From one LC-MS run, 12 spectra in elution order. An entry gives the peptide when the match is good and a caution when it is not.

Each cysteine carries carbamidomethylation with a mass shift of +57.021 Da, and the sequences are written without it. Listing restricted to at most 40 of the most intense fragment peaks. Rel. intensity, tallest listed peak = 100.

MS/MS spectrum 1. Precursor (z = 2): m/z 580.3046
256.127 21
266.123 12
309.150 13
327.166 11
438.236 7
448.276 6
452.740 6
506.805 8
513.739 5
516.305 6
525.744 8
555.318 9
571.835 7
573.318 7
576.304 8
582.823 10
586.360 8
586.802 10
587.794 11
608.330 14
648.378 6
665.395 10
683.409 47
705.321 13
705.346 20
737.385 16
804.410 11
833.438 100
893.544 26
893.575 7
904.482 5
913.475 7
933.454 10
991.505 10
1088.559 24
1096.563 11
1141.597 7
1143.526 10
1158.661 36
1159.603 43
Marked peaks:
608.330 y5
833.438 y8
904.482 y9
452.740 y9²⁺
991.505 y10
1088.559 y11
256.127 b3
327.166 b4
Peptide: APSAPGAPQAHR [good]
Monoisotopic mass: 1158.5894 Da
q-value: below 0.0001

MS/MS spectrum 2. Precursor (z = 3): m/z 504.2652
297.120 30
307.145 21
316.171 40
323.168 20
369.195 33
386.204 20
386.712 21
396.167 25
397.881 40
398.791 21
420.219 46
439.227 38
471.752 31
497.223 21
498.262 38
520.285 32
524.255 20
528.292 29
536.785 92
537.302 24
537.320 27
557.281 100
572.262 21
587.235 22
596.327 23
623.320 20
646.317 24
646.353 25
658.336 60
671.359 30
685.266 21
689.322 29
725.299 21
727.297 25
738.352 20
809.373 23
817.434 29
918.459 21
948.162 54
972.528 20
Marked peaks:
420.219 y4
557.281 y5
658.336 y6
386.204 y7²⁺
536.785 y10²⁺
596.327 y11-H2O²⁺
646.353 y12-NH3²⁺
498.262 p-H2O³⁺
439.227 internal HTVT
Peptide: AMVHTVTLTHSSAR [good]
Monoisotopic mass: 1509.7722 Da
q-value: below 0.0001

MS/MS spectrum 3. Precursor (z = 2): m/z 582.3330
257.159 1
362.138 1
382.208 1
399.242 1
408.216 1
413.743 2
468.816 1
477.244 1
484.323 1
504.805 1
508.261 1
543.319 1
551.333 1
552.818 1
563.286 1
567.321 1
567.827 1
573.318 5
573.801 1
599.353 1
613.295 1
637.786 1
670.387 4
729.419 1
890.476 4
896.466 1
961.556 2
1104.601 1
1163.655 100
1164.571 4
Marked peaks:
399.242 b3
599.353 b5
670.387 b6
890.476 b8
257.159 y2-NH3
477.244 y4-NH3
382.208 b3-NH3
408.216 b7-H2O²⁺
573.318 p-H2O²⁺
1163.655 p
Peptide: RIEISAYGVR [good]
Monoisotopic mass: 1162.6459 Da
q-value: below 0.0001

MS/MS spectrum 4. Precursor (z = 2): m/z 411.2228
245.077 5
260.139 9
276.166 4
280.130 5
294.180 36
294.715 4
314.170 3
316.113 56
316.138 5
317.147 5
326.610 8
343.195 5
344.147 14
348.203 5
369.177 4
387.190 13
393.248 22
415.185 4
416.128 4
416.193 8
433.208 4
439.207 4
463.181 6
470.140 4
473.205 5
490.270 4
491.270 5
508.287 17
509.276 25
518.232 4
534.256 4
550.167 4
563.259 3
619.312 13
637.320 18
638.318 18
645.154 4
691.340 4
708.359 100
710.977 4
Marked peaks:
294.180 y2
393.248 y3
637.320 y5
708.359 y6
314.170 b3
490.270 y4-H2O
619.312 y5-H2O
245.077 internal ED
316.113 internal AED
344.147 internal EDV
Peptide: LAEDVFK [firm]
Monoisotopic mass: 820.4331 Da
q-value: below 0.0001

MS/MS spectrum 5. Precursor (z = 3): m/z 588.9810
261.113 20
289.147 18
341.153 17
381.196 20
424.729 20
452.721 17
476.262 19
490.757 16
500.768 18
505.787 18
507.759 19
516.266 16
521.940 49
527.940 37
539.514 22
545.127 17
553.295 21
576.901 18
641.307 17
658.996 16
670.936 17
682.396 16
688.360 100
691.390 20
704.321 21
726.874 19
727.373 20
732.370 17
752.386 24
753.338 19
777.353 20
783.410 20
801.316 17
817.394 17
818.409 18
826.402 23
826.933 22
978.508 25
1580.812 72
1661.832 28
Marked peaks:
688.360 y6
726.874 y13²⁺
1580.812 y14
978.508 b9
505.787 y9-H2O²⁺
727.373 y13²⁺ iso1
Peptide: LAQEGTHQLVVADLDR [good]
Monoisotopic mass: 1763.9166 Da
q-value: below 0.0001

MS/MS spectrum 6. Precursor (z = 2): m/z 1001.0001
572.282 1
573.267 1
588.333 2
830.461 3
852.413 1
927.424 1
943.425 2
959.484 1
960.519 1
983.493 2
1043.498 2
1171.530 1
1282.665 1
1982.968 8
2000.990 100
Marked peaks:
588.333 y5
830.461 y7
1282.665 y11
943.425 b9
1171.530 b11
572.282 b6-H2O
573.267 b6-NH3
2000.990 p
Peptide: IANGSFESHVELEQELAK [tentative]

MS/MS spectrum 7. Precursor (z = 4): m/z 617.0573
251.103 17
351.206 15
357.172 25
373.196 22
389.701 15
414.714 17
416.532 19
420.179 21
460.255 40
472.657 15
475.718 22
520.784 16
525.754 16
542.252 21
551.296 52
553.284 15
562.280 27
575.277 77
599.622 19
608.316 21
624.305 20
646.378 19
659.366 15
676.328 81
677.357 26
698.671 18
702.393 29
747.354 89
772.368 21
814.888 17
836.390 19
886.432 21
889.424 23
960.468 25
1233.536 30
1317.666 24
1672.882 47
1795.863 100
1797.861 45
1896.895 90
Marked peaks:
460.255 y4
575.277 y5
676.328 y6
747.354 y7
960.468 y10
1795.863 y17
1896.895 y18
373.196 b3
414.714 y8-H2O²⁺
886.432 y9-NH3
889.424 y17-H2O²⁺
551.296 b5-H2O
Peptide: QMIPVTPAVHYHMGGVATDLDGR [good]
Monoisotopic mass: 2464.1991 Da
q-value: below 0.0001

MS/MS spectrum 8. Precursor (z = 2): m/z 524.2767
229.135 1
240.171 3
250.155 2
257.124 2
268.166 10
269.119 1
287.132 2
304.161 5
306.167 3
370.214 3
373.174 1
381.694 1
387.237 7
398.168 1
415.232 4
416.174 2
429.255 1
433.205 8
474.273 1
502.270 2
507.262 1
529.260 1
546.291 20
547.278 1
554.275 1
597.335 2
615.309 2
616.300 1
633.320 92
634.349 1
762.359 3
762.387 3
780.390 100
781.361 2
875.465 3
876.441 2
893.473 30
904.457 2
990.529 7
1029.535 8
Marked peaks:
304.161 y2
433.205 y3
546.291 y4
633.320 y5
780.390 y6
893.473 y7
990.529 y8
268.166 b3
415.232 b4
502.270 b5
287.132 y2-NH3
416.174 y3-NH3
529.260 y4-NH3
615.309 y5-H2O
616.300 y5-NH3
762.387 y6-H2O
381.694 y6-H2O²⁺
875.465 y7-H2O
876.441 y7-NH3
250.155 b3-H2O
597.335 b6-H2O
240.171 a3
387.237 a4
474.273 a5
Peptide: GPLFSLEER [firm]
Monoisotopic mass: 1046.5397 Da
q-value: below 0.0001

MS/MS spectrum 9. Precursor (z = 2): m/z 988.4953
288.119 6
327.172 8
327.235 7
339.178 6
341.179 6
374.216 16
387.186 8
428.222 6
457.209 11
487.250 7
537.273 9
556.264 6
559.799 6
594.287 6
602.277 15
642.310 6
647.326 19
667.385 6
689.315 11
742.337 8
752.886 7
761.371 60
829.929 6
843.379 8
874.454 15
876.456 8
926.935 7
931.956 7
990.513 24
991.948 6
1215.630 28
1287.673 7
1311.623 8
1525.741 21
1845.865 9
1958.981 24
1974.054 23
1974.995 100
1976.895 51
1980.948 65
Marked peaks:
374.216 y3
647.326 y5
761.371 y6
874.454 y7
1287.673 y11
387.186 b4
602.277 b6
689.315 b7
1215.630 b12
829.929 y15-H2O²⁺
742.337 b8-H2O
843.379 b9-H2O
Peptide: DAISSQSATQILNLCAQR [good]
Monoisotopic mass: 1974.9793 Da
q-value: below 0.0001

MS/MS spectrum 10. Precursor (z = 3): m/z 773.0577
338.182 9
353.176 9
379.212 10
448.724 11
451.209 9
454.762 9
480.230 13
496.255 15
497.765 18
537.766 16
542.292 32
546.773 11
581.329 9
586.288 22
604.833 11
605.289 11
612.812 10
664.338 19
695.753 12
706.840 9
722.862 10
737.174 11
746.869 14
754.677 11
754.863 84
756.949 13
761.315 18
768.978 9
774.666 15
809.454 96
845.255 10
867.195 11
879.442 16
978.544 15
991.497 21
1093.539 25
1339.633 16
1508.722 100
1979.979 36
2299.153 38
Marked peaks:
338.182 y2
991.497 y7
496.255 y7²⁺
546.773 y8²⁺
1508.722 y12
754.863 y12²⁺
542.292 b5
809.454 b8
1979.979 b18
537.766 y8-H2O²⁺
722.862 y12-CH4SO²⁺
879.442 y15-H2O²⁺
Peptide: KQDGIPAVPATM(+15.99)TPWQEIYR [good]
Monoisotopic mass: 2316.1573 Da
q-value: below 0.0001

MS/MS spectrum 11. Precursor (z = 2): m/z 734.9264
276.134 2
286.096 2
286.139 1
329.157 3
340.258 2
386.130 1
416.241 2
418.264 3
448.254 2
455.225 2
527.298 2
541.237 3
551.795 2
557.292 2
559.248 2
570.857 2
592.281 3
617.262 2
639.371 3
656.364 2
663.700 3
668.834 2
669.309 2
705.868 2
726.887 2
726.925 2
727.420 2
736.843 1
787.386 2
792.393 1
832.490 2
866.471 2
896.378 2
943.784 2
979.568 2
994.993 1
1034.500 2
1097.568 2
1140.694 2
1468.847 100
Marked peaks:
1140.694 y10
570.857 y10²⁺
329.157 b3
541.237 b5
866.471 b8
979.568 b9
639.371 b12-NH3²⁺
1468.847 p
Peptide: RGDPDVLLLTTLR [good]
Monoisotopic mass: 1467.8409 Da
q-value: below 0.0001

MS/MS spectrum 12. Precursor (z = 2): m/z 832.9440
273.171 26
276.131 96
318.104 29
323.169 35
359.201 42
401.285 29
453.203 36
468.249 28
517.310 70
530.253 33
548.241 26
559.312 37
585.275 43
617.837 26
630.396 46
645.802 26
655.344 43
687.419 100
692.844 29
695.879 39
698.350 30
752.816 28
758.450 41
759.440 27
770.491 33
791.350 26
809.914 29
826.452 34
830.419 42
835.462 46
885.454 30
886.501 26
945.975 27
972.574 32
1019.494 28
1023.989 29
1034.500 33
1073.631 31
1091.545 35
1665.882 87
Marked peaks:
517.310 y5
630.396 y6
687.419 y7
758.450 y8
972.574 y10
1073.631 y11
276.131 b3
Peptide: GFAVGCTTLAGLALASR [good]
Monoisotopic mass: 1663.8716 Da
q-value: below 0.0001

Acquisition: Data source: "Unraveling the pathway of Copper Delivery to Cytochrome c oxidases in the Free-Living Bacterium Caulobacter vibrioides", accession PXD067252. Organism of origin: Caulobacter vibrioides NA1000. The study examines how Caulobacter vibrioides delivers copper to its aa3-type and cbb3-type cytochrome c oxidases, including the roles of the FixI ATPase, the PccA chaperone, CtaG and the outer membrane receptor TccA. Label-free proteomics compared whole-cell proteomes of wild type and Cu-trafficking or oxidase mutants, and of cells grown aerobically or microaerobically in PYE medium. The protein sample was treated with trypsin for digestion. Source instrument: timsTOF Pro.